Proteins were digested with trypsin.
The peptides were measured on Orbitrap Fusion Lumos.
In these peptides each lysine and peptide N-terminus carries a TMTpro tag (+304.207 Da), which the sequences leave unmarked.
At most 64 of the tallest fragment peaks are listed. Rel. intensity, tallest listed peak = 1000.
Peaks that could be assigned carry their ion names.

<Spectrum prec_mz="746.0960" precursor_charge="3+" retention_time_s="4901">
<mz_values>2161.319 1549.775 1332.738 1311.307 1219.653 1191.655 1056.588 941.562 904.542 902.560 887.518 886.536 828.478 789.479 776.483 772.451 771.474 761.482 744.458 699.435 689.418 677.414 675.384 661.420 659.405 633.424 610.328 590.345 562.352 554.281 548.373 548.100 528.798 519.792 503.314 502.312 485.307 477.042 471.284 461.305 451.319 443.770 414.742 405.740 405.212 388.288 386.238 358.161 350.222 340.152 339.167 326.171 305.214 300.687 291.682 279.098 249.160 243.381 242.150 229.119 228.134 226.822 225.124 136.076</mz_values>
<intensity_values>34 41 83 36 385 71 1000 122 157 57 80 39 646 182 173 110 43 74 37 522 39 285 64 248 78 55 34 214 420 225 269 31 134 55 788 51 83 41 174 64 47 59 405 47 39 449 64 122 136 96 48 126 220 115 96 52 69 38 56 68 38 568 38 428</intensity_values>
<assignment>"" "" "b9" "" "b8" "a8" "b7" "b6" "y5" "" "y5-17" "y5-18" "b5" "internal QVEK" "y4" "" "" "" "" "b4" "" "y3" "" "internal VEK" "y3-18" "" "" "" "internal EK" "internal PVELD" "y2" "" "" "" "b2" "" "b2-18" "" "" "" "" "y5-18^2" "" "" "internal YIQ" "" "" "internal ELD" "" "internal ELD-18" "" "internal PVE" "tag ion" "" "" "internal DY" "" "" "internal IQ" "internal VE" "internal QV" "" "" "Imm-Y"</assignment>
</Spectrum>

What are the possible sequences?
PTPVELDYIQVEKP
Probability correct: 99%
Close rivals: n/a

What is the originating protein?
Transcription termination/antitermination protein NusG (nusG, Q6MJ02), residues 164 to 177.

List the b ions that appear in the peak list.
b2, b4, b5, b6, b7, b8 and b9.